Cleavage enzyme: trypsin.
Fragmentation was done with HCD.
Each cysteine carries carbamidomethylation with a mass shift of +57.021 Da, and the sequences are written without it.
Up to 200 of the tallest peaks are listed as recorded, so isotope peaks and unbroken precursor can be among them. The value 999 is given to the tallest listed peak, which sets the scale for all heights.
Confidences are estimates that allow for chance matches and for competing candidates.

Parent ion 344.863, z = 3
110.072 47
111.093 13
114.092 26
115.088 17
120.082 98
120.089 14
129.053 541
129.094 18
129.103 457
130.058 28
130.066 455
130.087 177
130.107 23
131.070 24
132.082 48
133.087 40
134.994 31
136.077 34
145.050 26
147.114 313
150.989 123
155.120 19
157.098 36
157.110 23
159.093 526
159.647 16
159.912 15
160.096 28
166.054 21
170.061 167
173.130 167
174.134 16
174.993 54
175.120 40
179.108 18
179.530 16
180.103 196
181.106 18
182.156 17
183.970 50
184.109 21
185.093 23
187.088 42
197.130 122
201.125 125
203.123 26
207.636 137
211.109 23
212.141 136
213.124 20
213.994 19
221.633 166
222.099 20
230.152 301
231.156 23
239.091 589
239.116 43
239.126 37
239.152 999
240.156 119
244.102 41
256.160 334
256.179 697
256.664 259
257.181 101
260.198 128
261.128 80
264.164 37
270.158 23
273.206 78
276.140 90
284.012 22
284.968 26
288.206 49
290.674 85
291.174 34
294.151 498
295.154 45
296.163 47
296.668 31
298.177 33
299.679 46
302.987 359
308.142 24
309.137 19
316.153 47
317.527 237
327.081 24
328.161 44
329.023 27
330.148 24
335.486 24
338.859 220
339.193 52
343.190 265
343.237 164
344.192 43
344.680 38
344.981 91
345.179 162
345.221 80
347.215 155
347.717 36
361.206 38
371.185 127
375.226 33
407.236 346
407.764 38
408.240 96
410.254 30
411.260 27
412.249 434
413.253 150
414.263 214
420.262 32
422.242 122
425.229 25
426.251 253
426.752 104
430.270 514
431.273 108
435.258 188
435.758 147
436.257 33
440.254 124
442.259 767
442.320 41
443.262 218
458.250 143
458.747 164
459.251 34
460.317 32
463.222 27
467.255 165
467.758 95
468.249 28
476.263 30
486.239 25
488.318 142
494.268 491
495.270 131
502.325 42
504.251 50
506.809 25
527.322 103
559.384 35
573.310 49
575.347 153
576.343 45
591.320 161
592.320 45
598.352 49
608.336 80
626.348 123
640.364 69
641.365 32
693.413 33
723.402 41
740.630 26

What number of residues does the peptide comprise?
Number of residues: 8.

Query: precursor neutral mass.
It is 1031.567 Da, since (m/z − 1.00728) × 3 gives that value.

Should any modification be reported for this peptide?
Yes, the peptide has oxidation on M7.

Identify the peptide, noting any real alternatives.
1. VRWPSLM[Oxidation]K: almost certain, 99%

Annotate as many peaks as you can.
147.114 is y1; 294.151 is y2; 407.236 is y3; 494.268 is y4; 591.320 is y5; 296.163 is y5++; 467.255 is y7++; 256.179 is b2; 442.259 is b3; 221.633 is b3++; 270.158 is b4++; 626.348 is b5; 129.103 is y1-H2O; 130.087 is y1-NH3; 230.152 is y2-CH4SO; 276.140 is y2-H2O; 343.237 is y3-CH4SO; 430.270 is y4-CH4SO; 239.126 is y4-NH3++; 527.322 is y5-CH4SO; 573.310 is y5-H2O; 264.164 is y5-CH4SO++; 435.258 is y7-CH4SO++; 458.250 is y7-H2O++; 458.747 is y7-NH3++; 239.152 is b2-NH3; 120.082 is b2-NH3++; 425.229 is b3-NH3; 608.336 is b5-H2O; 414.263 is a3; 598.352 is a5; 338.859 is prec-H2O+++; 157.098 is internal-PS-CO; 173.130 is internal-SL-CO; 185.093 is internal-PS; 201.125 is internal-SL; 261.128 is internal-LM[Oxidation]; 298.177 is internal-PSL; 343.190 is internal-RW; 159.093 is imm(W); 160.096 is imm(W) 13C; 174.134 is internal-SL-CO 13C; 231.156 is y2-CH4SO 13C; 240.156 is b2-NH3 13C; 257.181 is b2 13C; 295.154 is y2 13C; 296.668 is y5++ 13C; 339.193 is prec-H2O+++ 13C; 344.192 is internal-RW 13C; 408.240 is y3 13C; 431.273 is y4-CH4SO 13C; 435.758 is y7-CH4SO++ 13C; 436.257 is y7-CH4SO++ 13C2; 443.262 is b3 13C; 459.251 is y7-NH3++ 13C; 467.758 is y7++ 13C; 495.270 is y4 13C; 592.320 is y5 13C